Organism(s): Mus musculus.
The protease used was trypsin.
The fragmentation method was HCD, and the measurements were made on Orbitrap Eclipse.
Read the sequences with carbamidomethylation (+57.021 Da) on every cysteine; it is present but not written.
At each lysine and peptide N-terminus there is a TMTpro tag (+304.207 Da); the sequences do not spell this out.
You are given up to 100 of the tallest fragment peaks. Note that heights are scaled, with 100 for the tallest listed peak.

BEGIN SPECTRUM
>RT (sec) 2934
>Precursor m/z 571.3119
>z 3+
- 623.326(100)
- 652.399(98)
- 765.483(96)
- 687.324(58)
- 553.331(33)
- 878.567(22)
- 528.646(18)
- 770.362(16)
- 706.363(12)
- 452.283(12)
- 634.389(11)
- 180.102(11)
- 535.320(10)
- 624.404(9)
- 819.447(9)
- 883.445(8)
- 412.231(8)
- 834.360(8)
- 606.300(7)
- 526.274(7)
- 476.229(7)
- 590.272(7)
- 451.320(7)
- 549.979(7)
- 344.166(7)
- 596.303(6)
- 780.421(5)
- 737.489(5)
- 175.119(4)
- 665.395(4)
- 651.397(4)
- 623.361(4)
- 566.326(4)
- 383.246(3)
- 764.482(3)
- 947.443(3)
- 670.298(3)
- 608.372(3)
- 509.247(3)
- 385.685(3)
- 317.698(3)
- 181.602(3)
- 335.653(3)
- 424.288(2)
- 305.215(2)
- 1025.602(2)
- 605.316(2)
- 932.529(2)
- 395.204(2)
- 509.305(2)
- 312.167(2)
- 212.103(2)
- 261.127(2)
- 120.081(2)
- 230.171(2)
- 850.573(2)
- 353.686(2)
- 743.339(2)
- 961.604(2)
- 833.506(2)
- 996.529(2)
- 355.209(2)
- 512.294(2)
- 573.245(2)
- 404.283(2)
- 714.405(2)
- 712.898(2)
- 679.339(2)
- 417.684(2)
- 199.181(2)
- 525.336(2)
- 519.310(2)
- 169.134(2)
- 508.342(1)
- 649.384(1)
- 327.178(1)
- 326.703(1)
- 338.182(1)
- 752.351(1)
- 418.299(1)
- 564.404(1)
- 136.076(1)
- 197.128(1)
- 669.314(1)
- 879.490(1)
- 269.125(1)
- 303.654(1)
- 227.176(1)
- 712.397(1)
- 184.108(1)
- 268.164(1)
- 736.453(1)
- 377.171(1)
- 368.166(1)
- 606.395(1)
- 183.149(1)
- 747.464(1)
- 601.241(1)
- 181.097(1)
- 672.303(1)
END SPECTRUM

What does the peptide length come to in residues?
12 residues long.

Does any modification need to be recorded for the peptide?
Yes, the following: oxidation on M6 and oxidation on M11.

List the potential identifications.
- FTVLLM[+15.9949]PNGPM[+15.9949]R | 0.99

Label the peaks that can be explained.
y1 at 175.119; y4 at 476.229; y5 at 590.272; y6 at 687.324; y6²⁺ at 344.166; y7 at 834.360; y7²⁺ at 417.684; y8 at 947.443; b1 at 452.283; b2 at 553.331; b3 at 652.399; b4 at 765.483; b5 at 878.567; b6 at 1025.602; y3-CH4SO at 355.209; y4-CH4SO at 412.231; y5-CH4SO at 526.274; y5-NH3 at 573.245; y6-CH4SO at 623.326; y6-NH3 at 670.298; y6-CH4SO²⁺ at 312.167; y6-NH3²⁺ at 335.653; y7-CH4SO at 770.362; y7-CH4SO²⁺ at 385.685; y8-CH4SO at 883.445; y9-CH4SO at 996.529; b2-H2O at 535.320; b3-H2O at 634.389; b6-CH4SO at 961.604; a1 at 424.288; a2 at 525.336; a3 at 624.404; a4 at 737.489; a5 at 850.573; precursor-CH4SO³⁺ at 549.979; PN-CO internal at 184.108; LL-CO internal at 199.181; PN internal at 212.103; LL internal at 227.176; LM[+15.9949] internal at 261.127; PNG internal at 269.125; imm(F) at 120.081; tag ion at 305.215

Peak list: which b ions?
b1, b2, b3, b4, b5 and b6.

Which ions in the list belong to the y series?
y1, y4, y5, y6, y7 and y8.

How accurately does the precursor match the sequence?
Calc. m/z 571.3113, error +1.0 ppm.